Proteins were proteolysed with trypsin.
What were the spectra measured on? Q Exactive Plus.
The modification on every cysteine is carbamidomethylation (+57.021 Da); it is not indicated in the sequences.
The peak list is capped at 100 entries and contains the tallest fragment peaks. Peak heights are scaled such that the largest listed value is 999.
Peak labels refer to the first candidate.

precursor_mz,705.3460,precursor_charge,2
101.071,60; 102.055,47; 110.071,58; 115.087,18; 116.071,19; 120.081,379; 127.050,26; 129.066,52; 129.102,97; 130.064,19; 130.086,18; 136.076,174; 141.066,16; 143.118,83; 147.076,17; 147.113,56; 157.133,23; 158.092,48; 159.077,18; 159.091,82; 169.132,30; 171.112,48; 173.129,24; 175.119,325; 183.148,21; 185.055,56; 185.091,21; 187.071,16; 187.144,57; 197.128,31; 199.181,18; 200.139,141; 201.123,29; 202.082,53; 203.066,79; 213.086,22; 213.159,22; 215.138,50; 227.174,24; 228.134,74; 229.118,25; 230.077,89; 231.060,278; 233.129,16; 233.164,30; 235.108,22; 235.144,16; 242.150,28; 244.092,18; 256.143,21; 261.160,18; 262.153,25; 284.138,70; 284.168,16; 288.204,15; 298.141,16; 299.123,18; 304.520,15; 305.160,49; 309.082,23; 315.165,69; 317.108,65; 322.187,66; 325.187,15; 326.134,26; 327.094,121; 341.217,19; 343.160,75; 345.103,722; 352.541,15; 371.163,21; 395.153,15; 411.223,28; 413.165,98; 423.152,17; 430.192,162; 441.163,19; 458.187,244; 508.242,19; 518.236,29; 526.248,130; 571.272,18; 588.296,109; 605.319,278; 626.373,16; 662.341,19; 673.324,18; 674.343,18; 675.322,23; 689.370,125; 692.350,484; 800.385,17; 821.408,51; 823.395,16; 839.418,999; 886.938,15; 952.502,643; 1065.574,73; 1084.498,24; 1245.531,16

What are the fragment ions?
mz,ion
175.119,y1 +R
322.187,y2 +F
605.319,y4 +PW
692.350,y5 +S
839.418,y6 +F
952.502,y7 +L
231.060,b2 +DD
345.103,b3 +N
458.187,b4 +L
571.272,b5 +L
158.092,y1-NH3
305.160,y2-NH3
588.296,y4-NH3
674.343,y5-H2O
675.322,y5-NH3
821.408,y6-H2O
327.094,b3-H2O
441.163,b4-NH3
203.066,a2
317.108,a3
430.192,a4
185.091,internal-SP
199.181,internal-LL-CO
200.139,internal-NL-CO
202.082,internal-DN-CO
227.174,internal-LL
228.134,internal-NL
230.077,internal-DN
233.164,internal-LF-CO
235.108,internal-FS
256.143,internal-PW-CO
261.160,internal-LF
284.138,internal-PW
341.217,internal-NLL
343.160,internal-DNL
518.236,internal-FSPW
120.081,F immonium
159.091,W immonium

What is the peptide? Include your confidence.
DDNLLFSPWFR (0.99)

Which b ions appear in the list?
b2, b3, b4 and b5.

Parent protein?
isopentenyl-diphosphate Delta-isomerase (PTTT1_LOCUS10169, A0A8J9S251), residues 124 to 134.

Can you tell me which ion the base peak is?
The signal at m/z 839.418 corresponds to y6, namely the last 6 residues (FSPWFR), charge 1+.